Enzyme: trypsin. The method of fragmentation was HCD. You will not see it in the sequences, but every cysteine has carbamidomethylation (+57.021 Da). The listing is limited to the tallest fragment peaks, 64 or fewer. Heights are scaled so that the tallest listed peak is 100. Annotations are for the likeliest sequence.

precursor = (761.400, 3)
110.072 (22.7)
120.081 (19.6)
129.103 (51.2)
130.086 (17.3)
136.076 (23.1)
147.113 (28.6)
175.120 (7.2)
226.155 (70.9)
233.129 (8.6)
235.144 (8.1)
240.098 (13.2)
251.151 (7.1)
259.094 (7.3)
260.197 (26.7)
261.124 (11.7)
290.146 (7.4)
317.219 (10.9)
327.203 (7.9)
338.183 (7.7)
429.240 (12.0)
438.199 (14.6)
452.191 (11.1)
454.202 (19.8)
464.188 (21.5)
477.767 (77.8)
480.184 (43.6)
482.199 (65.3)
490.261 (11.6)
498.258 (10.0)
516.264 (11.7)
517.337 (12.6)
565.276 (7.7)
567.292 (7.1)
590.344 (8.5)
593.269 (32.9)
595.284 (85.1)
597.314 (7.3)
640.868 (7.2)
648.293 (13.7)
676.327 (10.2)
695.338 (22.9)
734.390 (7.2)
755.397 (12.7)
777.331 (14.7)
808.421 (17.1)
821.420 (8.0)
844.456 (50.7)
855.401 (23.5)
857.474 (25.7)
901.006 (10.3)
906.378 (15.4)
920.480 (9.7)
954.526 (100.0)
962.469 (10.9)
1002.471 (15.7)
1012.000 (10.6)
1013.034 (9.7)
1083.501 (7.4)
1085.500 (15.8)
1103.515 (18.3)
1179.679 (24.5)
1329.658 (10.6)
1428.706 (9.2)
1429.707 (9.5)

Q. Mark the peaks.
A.
147.113 → y_1 +K
260.197 → y_2 +I
517.337 → y_5 +SAV
857.474 → y_8 +PQD
429.240 → y_8²⁺
954.526 → y_9 +P
477.767 → y_9²⁺
1179.679 → y_11 +PK
590.344 → y_11²⁺
640.868 → y_12²⁺ +T
844.456 → y_15²⁺ +PYF
901.006 → y_16²⁺ +L
482.199 → b_4
595.284 → b_5 +L
855.401 → b_7 +PY
1002.471 → b_8 +F
1103.515 → b_9 +T
962.469 → b_17²⁺
1012.000 → b_18²⁺ +V
129.103 → y_1-H2O
130.086 → y_1-NH3
240.098 → b_2-H2O
464.188 → b_4-H2O
1085.500 → b_9-H2O
454.202 → a_4
567.292 → a_5
755.397 → precursor-H2O³⁺
226.155 → internal-PK
233.129 → internal-PY-CO
251.151 → internal-HL
261.124 → internal-PY
327.203 → internal-TPK
338.183 → internal-SHL
438.199 → internal-PPQD
734.390 → internal-PYFTPK
110.072 → immonium H
120.081 → immonium F
136.076 → immonium Y

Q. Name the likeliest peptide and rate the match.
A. [Acetyl]-SQSHLPYFTPKPPQDSAVIK
Reliability: 0.99

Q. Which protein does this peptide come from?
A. Pleckstrin homology domain-containing family A member 1 (PLEKHA1, Q9HB21), residues 175 to 194.

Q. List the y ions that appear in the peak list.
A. y1, y2, y5, y8, y9, y11, y12, y15 and y16.

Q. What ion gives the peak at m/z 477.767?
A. m/z 477.767 is due to y_9²⁺, that is, the last 9 residues (PPQDSAVIK), charge 2+.